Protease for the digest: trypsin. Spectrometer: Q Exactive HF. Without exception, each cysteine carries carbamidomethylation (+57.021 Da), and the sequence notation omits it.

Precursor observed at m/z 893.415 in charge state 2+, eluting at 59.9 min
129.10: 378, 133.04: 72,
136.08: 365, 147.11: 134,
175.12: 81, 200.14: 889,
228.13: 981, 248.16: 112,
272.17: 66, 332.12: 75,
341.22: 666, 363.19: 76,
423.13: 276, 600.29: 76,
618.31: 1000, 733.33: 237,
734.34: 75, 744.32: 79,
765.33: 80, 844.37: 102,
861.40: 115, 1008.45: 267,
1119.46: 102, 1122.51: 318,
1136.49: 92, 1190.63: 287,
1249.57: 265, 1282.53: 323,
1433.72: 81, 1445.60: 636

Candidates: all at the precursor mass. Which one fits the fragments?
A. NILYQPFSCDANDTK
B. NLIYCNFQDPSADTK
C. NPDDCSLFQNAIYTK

It's B: NLIYCNFQDPSADTK.

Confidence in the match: 0.90
Interpreted peaks: 129.10 -> y1-H2O | 133.04 -> imm(C(cam)) | 136.08 -> imm(Y) | 147.11 -> y1 | 200.14 -> a2 | 228.13 -> b2 | 248.16 -> y2 | 341.22 -> b3 | 363.19 -> y3 | 600.29 -> y6-H2O | 618.31 -> y6 | 733.33 -> y7 | 844.37 -> y8-NH3 | 861.40 -> y8 | 1008.45 -> y9 | 1122.51 -> y10 | 1282.53 -> y11 | 1445.60 -> y12